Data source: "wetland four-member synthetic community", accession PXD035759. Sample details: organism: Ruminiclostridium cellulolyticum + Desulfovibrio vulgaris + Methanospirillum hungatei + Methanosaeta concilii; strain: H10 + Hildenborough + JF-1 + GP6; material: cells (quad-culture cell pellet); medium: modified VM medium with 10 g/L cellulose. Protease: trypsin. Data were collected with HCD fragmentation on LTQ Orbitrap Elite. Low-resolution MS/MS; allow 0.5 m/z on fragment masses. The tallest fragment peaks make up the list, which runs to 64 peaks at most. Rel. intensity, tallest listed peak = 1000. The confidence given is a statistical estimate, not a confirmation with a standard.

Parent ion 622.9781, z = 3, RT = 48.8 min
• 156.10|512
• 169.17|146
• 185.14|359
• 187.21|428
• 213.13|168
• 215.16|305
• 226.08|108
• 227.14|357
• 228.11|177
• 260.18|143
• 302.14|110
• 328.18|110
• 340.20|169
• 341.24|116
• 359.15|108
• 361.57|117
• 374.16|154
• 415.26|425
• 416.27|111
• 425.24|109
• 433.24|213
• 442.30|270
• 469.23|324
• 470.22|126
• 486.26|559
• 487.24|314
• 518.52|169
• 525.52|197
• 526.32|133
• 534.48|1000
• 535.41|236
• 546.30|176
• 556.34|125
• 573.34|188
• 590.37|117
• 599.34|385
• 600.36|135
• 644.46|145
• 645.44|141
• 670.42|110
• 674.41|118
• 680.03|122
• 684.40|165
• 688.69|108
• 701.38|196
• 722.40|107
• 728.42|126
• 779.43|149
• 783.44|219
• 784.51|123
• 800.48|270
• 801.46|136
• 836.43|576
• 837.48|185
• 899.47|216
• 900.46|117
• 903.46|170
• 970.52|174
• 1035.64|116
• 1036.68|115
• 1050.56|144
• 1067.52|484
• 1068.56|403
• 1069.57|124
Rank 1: TLLNMQVPAGNELAGMAH
Probability correct: 0.99
Close rivals: none in contention
Formula: C79H131N23O25S2; Error: -0.2 ppm; Backbone bonds with an ion: 14 of 17; Organism: Ruminiclostridium cellulolyticum; Measured neutral mass: 1865.912 Da; Specificity: one end was not made by the enzyme
Assigned peaks:
ion	m/z
y1	156.10
a2	187.21
b2	215.16
y2	227.14
b3	328.18
y3-H2O	340.20
y4	415.26
y4 M+1	416.27
b4-NH3	425.24
b4	442.30
y5	486.26
y11^2+	534.48
b5-NH3	556.34
b5	573.34
y6	599.34
y6 M+1	600.36
b6-NH3	684.40
b6	701.38
y7	728.42
b7-NH3	783.44
b7-NH3 M+1	784.51
b7	800.48
b7 M+1	801.46
y9	899.47
y9 M+1	900.46
y10	970.52
y11	1067.52
y11 M+1	1068.56